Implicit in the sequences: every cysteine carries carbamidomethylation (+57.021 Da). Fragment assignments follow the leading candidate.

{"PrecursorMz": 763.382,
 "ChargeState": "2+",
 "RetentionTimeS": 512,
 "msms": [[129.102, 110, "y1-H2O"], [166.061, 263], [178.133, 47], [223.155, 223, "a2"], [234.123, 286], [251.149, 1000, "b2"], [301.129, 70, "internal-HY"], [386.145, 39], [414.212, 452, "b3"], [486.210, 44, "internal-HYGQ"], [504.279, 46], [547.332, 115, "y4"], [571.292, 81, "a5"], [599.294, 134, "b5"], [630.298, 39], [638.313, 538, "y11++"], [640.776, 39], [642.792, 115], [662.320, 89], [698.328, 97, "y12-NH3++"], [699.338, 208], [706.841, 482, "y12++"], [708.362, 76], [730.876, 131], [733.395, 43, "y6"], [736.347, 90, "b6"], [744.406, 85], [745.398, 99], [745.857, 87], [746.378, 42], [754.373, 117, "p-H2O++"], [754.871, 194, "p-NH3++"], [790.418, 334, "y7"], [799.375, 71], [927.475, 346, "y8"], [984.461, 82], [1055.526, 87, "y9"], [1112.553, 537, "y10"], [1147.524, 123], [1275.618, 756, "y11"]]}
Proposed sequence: LHYGQHGGERPFK, high
Mods: none; Molecular formula: C69H100N22O18; Calculated monoisotopic mass: 1524.7586 Da; Intensity explained: 75%; Bond coverage: 8 of 12; Taxon: Homo sapiens; Stretches of unproven order: G8-E9, R10-K13

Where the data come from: Origin (species): Homo sapiens. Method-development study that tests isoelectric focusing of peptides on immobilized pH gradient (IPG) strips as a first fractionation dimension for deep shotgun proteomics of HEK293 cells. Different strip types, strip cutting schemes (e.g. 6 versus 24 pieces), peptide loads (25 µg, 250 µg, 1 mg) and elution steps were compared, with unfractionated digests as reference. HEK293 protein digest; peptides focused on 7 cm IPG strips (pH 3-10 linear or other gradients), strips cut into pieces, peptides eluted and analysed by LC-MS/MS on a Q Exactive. Sample details: run type: fraction series; strain: HEK293; material: cells; dose: 1 mg peptide; fraction: 06. enzyme=trypsin. Fragmentation used: HCD.